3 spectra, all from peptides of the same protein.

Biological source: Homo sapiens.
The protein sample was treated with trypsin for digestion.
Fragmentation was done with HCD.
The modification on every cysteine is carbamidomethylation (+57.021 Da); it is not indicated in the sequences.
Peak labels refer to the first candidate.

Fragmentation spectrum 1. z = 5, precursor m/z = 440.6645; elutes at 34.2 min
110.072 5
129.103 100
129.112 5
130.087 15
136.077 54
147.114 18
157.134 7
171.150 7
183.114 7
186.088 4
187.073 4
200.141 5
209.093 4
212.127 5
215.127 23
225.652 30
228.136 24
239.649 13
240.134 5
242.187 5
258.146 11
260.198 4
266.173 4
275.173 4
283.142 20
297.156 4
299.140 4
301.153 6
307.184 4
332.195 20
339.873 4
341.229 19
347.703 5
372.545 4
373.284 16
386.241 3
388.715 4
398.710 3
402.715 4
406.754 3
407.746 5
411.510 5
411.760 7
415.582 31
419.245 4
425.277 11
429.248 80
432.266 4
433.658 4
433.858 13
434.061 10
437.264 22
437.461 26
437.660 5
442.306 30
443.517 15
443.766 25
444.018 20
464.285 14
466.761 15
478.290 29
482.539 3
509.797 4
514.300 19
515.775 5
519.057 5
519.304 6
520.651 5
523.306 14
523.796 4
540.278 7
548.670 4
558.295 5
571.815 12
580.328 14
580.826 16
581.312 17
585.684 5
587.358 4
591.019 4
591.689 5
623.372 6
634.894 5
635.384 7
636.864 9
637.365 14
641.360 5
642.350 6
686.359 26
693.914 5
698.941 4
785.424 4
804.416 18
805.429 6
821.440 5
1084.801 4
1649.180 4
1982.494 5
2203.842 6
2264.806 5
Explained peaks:
110.072 imm H
129.103 y1-H2O
129.112 imm R
130.087 y1-NH3
136.077 imm Y
147.114 y1
157.134 a2
186.088 GQ internal
200.141 LN-CO internal
215.127 y4++
228.136 LN internal
239.649 b4++
242.187 KL internal
258.146 y2-NH3
275.173 y2
283.142 PGQ internal
332.195 y3
341.229 b3
386.241 KKE internal
402.715 b6++
407.746 y7++
429.248 y4
437.264 prec-NH3^5
437.461 prec-NH3^5 13C
437.660 prec-NH3^5 13C2
464.285 y8++
466.761 b7++
478.290 b4
514.300 b8-H2O++
523.306 b8++
540.278 y5-H2O
558.295 y5
571.815 b9-NH3++
580.328 b9++
580.826 b9++ 13C
591.019 b14+++
623.372 b15+++
636.864 b10++
637.365 b10++ 13C
641.360 b5
804.416 b6
Candidates, best first:
1. ALRHYYKLNIIKKEPGQK [near certain, 99%]

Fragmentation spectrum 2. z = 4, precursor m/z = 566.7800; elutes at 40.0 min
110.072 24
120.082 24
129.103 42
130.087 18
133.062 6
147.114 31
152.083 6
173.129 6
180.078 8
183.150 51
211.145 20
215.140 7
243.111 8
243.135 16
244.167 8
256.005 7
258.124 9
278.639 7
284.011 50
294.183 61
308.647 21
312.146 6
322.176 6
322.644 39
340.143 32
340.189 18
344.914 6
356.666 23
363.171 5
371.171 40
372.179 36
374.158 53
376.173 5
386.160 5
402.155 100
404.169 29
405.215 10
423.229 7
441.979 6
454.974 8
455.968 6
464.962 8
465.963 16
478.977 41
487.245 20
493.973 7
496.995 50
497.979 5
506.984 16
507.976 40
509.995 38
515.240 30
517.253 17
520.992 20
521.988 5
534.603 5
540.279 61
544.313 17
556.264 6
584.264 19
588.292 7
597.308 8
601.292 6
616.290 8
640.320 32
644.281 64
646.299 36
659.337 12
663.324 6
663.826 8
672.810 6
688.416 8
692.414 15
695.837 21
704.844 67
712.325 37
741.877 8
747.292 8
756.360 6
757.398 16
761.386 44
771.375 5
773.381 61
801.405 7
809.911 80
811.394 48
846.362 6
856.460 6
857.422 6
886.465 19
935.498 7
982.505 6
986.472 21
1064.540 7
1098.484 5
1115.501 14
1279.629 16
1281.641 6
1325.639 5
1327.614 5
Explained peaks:
110.072 imm H
120.082 imm F
129.103 y1-H2O
130.087 y1-NH3
147.114 y1
152.083 a1
180.078 b1
294.183 y2
322.176 LEP-H2O internal
340.189 LEP internal
363.171 b6-H2O++
372.179 b6++
376.173 a3
386.160 b3-H2O
404.169 b3
405.215 y3-H2O
423.229 y3
517.253 b4
540.279 y13+++
588.292 y9-NH3++
640.320 y10++
646.299 b5
692.414 y5
695.837 y11-H2O++
704.844 y11++
761.386 y12++
801.405 y13-NH3++
809.911 y13++
935.498 y7
1064.540 y8
1279.629 y10
Candidates, best first:
1. (ac)-HSHLEPLESQEQDRIEFK [very likely, 90%]

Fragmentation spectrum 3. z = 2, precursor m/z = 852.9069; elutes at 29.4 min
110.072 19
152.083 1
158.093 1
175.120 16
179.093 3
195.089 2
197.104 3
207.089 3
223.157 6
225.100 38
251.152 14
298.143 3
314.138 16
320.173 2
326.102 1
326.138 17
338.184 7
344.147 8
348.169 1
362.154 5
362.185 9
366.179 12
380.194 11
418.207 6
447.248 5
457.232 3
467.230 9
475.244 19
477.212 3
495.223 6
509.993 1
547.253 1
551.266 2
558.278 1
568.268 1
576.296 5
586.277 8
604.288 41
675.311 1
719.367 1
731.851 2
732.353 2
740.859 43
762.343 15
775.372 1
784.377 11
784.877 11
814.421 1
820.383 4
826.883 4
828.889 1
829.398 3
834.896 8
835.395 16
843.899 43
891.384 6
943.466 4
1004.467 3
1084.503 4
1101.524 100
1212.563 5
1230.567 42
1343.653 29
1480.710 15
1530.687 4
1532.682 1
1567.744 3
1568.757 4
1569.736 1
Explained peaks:
110.072 imm H
158.093 y1-NH3
175.120 y1
197.104 a2
207.089 b2-H2O
223.157 HL-CO internal
225.100 b2
251.152 HL internal
320.173 SHL-H2O internal
338.184 SHL internal
344.147 b3-H2O
362.185 HLE-H2O internal
380.194 HLE internal
418.207 y3
447.248 a4
457.232 b4-H2O
467.230 SHLE internal
475.244 b4
547.253 y4
551.266 y9++
576.296 a5
586.277 b5-H2O
604.288 b5
675.311 y5
731.851 y12-H2O++
732.353 y12-NH3++
740.859 y12++
762.343 y6
775.372 y13-H2O++
784.377 y13++
784.877 y13++ 13C
814.421 b7
843.899 prec-H2O++
891.384 y7
943.466 b8
1004.467 y8
1084.503 y9-NH3
1101.524 y9
1212.563 y10-H2O
1230.567 y10
1343.653 y11
1480.710 y12
1530.687 b13
1567.744 y13
1568.757 y13 13C
Candidates, best first:
1. HSHLEPLESQEQDR [near certain, 99%]

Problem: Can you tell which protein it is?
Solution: Transcription factor ETV7 (ETV7, Q9Y603).

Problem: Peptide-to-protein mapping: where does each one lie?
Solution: ALRHYYKLNIIKKEPGQK (282-299), HSHLEPLESQEQDR (316-329), HSHLEPLESQEQDRIEFK (316-333).

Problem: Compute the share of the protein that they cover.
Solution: 36/341 residues (11%).